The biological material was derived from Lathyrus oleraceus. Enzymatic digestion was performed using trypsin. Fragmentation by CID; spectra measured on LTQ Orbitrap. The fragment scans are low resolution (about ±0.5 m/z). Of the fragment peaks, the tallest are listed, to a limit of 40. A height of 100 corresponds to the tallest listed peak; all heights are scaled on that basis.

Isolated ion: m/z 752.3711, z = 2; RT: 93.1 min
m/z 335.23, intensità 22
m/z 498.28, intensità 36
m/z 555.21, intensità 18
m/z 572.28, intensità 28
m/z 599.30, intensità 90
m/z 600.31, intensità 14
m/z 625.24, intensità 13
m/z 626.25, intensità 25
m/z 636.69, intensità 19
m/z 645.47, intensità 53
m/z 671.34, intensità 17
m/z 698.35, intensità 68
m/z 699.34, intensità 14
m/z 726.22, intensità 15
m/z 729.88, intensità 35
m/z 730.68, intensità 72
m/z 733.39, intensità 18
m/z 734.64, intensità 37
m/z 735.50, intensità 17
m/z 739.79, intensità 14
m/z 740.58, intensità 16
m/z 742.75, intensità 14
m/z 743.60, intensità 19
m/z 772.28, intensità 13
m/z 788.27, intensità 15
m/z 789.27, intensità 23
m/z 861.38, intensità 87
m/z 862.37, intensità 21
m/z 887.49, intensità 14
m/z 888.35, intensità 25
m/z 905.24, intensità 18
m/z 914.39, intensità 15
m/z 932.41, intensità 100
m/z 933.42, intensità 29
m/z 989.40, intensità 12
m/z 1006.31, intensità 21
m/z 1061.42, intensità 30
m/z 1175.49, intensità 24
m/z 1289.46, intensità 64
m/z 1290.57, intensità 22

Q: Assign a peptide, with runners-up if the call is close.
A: TLNNEAYVTYSTK
Reliability: confident
Alternative assignments: none found

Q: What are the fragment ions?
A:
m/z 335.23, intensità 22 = y3
m/z 498.28, intensità 36 = y4
m/z 555.21, intensità 18 = b5-NH3
m/z 572.28, intensità 28 = b5
m/z 599.30, intensità 90 = y5
m/z 600.31, intensità 14 = y5 13C
m/z 625.24, intensità 13 = b6-H2O
m/z 626.25, intensità 25 = b6-NH3
m/z 636.69, intensità 19 = ?
m/z 645.47, intensità 53 = y11^2+
m/z 671.34, intensità 17 = ?
m/z 698.35, intensità 68 = y6
m/z 699.34, intensità 14 = y6 13C
m/z 726.22, intensità 15 = ?
m/z 729.88, intensità 35 = ?
m/z 730.68, intensità 72 = ?
m/z 733.39, intensità 18 = ?
m/z 734.64, intensità 37 = ?
m/z 735.50, intensità 17 = ?
m/z 739.79, intensità 14 = ?
m/z 740.58, intensità 16 = ?
m/z 742.75, intensità 14 = ?
m/z 743.60, intensità 19 = p-H2O^2+
m/z 772.28, intensità 13 = ?
m/z 788.27, intensità 15 = b7-H2O
m/z 789.27, intensità 23 = b7-NH3
m/z 861.38, intensità 87 = y7
m/z 862.37, intensità 21 = y7 13C
m/z 887.49, intensità 14 = b8-H2O
m/z 888.35, intensità 25 = b8-NH3
m/z 905.24, intensità 18 = b8
m/z 914.39, intensità 15 = y8-H2O
m/z 932.41, intensità 100 = y8
m/z 933.42, intensità 29 = y8 13C
m/z 989.40, intensità 12 = b9-NH3
m/z 1006.31, intensità 21 = b9
m/z 1061.42, intensità 30 = y9
m/z 1175.49, intensità 24 = y10
m/z 1289.46, intensità 64 = y11
m/z 1290.57, intensità 22 = y11 13C

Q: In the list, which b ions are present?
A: b5, b8 and b9.

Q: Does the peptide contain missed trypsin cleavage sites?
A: The peptide contains none.

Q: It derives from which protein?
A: Malectin-like domain-containing protein (KIW84_045978, A0A9D5AUW1, Pisum sativum), residues 175 to 187.

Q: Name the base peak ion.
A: Peak at m/z 932.41, assigned y8: the last 8 residues (AYVTYSTK), charge 1+.